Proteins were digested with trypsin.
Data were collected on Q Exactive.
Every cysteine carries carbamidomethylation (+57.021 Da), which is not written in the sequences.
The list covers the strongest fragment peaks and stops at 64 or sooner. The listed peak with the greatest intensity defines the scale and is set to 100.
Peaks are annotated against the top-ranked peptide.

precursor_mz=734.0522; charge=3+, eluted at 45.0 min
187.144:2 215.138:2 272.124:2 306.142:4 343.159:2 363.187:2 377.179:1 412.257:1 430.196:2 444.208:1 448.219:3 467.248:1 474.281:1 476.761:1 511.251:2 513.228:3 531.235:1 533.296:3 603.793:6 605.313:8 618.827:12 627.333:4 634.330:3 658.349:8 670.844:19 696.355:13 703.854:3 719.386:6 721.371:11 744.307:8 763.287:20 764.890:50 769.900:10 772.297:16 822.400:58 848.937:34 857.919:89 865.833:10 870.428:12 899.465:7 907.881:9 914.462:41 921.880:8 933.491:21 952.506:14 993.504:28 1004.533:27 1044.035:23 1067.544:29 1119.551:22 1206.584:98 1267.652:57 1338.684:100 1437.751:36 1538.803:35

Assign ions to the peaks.
m/z 363.187: y3 +SEK
m/z 533.296: y5 +GL
m/z 696.355: y6 +Y
m/z 952.506: y8 +QK
m/z 476.761: y8^2
m/z 1067.544: y9 +D
m/z 1267.652: y11 +SL
m/z 634.330: y11^2
m/z 1338.684: y12 +A
m/z 1437.751: y13 +V
m/z 719.386: y13^2
m/z 1538.803: y14 +T
m/z 769.900: y14^2
m/z 848.937: y16^2 +SA
m/z 899.465: y17^2 +T
m/z 993.504: y19^2 +ST
m/z 1044.035: y20^2 +T
m/z 215.138: b2 +IT
m/z 933.491: b10
m/z 187.144: a2
m/z 444.208: int SLDQ

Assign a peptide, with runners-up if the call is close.
ITSTTSATVASLDQKYGLSEK (0.99)

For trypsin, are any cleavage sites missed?
1, C-terminal to K15.

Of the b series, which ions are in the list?
b2 and b10.